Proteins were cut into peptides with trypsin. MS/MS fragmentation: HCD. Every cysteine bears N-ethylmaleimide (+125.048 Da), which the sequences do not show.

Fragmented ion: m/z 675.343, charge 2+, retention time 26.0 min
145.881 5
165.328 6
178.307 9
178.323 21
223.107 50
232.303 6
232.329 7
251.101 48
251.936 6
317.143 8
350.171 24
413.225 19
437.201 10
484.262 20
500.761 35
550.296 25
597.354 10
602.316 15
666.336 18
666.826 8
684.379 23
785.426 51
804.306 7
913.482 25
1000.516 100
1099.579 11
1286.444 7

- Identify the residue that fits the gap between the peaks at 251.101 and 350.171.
  The two peaks differ by 99.070; this matches valine (V), residue mass 99.068.

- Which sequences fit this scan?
  SYVSQTSIAHTR
Estimated confidence: 99%
Alternative assignments: -

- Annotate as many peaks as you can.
  1000.52 (y9) | 785.43 (y7) | 223.11 (a2) | 251.10 (b2) | 500.76 (y9++) | 550.30 (y10++) | 913.48 (y8) | 350.17 (b3) | 684.38 (y6) | 484.26 (y4) | 413.23 (y3) | 666.34 (prec-H2O++) | 1099.58 (y10) | 437.20 (b4) | 317.14 (int. SQT) | 666.83 (prec-NH3++)

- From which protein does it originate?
  D-fructose-6-phosphate amidotransferase (FGENESH: predicted gene_2.173, A0A0K3C8F4, Rhodotorula toruloides), residues 2022 to 2033 (not unique: other genes encoding it, 3).